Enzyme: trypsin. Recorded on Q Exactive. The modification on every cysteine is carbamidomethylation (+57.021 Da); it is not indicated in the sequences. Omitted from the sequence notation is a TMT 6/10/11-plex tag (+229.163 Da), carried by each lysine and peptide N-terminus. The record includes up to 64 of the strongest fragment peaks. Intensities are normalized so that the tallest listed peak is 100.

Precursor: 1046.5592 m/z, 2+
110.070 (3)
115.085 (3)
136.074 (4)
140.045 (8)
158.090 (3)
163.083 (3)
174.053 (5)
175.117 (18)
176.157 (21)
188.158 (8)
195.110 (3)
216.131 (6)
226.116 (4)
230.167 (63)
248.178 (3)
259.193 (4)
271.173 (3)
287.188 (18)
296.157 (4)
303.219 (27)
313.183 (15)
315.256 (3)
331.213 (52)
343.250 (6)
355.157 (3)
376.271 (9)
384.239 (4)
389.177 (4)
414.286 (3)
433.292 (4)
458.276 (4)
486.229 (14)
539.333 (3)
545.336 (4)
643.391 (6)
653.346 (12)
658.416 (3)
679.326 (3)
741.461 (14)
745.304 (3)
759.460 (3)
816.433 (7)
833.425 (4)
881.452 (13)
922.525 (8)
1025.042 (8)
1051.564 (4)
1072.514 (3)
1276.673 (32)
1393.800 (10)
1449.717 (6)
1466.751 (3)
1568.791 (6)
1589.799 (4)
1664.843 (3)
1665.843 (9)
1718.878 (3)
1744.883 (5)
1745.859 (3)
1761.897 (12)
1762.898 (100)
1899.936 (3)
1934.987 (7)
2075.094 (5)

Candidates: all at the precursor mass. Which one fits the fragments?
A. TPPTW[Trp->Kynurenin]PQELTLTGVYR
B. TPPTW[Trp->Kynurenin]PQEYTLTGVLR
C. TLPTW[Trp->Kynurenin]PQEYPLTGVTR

TPPTW[Trp->Kynurenin]PQEYTLTGVLR, choice B. Matches (b and y ions) = 10 for A, 13 for B and 4 for C.

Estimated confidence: fairly confident, 90%
Fragment ions:
175.117  y1
545.336  y5
658.416  y6
759.460  y7
922.525  y8
1051.564  y9
1276.673  y11
1466.751  y12
1664.843  y14
1761.897  y15
881.452  y15 2+
331.213  b1
816.433  b5
158.090  y1-NH3
271.173  y2-NH3
1449.717  y12-NH3
303.219  a1
296.157  int. PPT
355.157  int. PQE
389.177  int. PTW[Trp->Kynurenin]
486.229  int. PPTW[Trp->Kynurenin]
136.074  imm Y
230.167  whole tag